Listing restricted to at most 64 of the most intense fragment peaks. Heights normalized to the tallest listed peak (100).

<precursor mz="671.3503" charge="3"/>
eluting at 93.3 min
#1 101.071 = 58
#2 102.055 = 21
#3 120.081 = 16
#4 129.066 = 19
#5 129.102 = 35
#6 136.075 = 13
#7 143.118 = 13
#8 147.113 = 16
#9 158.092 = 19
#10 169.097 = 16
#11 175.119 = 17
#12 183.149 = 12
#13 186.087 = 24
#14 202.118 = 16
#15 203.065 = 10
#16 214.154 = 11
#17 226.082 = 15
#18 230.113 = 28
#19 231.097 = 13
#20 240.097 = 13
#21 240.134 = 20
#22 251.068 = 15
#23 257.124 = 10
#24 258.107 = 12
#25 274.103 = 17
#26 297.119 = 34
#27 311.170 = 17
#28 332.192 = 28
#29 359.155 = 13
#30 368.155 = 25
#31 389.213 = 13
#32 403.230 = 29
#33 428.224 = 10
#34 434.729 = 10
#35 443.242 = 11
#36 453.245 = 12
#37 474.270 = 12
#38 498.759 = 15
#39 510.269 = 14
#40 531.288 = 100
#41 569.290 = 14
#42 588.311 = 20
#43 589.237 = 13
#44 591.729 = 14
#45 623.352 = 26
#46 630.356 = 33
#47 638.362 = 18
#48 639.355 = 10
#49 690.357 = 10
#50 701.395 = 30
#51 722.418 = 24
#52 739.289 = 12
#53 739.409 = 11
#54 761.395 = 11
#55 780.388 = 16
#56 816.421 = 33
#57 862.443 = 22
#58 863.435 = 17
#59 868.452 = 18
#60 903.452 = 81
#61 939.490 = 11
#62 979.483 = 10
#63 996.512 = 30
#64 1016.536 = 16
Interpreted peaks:
101.071,a1
102.055,Imm-E
129.066,b1
129.102,y1-H2O
147.113,y1
158.092,a2
186.087,b2
202.118,y4++
203.065,int SD
230.113,int EQ-CO
231.097,int TE
240.097,int EQ-H2O
257.124,int AGQ
258.107,int EQ
274.103,int SDA
311.170,b6-NH3++
332.192,y3
359.155,int TEQ
403.230,y4
428.224,b4
434.729,b8++
474.270,y5
498.759,b9++
531.288,y6
569.290,int PITEQ
630.356,y7
638.362,b6
701.395,y8
739.409,b7
816.421,y9
868.452,b8
903.452,y10
979.483,b9-NH3
996.512,b9
1016.536,y11
Best candidate: (cam)-AGNKPITEQISDAVGAAGQK [0.75]; AGNK(cam)PITEQISDAVGAAGQK [0.05]
The fragments leave the site open.
Measured neutral mass: 2011.029 Da

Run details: Taxon: Chlorella vulgaris. Sample details: material: whole cells; treatment: spark discharge; extract: pellet; time: directly processed. Digestion: trypsin. The measurements used Q Exactive as the mass spectrometer and HCD for fragmentation.